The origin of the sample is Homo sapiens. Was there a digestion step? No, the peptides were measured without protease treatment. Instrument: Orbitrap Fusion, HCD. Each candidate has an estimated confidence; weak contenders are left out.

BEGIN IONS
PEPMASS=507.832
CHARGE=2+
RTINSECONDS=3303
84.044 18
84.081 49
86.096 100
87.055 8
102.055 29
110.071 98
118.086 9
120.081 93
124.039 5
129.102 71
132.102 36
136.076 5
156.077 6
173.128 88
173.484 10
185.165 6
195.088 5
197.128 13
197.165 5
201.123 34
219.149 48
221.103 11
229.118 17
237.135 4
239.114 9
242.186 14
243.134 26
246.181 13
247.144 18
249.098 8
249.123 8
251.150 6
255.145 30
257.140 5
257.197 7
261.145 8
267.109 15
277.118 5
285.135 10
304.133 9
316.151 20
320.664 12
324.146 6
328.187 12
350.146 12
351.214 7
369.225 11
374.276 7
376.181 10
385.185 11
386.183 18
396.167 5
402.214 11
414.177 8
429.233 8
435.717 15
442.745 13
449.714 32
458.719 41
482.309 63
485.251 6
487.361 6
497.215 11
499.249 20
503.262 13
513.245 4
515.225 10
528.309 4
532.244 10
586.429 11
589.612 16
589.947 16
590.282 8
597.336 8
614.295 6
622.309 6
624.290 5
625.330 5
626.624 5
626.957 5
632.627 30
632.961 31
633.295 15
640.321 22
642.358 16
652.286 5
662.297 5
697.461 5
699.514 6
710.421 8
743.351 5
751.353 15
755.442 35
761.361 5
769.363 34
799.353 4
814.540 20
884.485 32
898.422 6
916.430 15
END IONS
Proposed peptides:
* SLDIVLKKV [95%]
Explained intensity: 21%; Bonds covered: 7 of 8; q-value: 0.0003; Observed mass: 1013.649 Da; Order taken from the database: S1-L2
Labelled peaks: 84.081: imm(K-17); 86.096: imm(L/I); 118.086: y1; 173.128: a2; 201.123: b2; 246.181: y2; 316.151: b3; 374.276: y3; 429.233: b4; 487.361: y4; 586.429: y5; 699.514: y6; 814.540: y7
Probable second peptide in the scan: VFEHTFHV (2+, m/z 508.25): 247.144: b2; 255.145: y2; 402.214: y3; 503.262: y4; 513.245: b4; 614.295: b5; 640.321: y5; 761.361: b6; 769.363: y6; 898.422: b7; 916.430: y7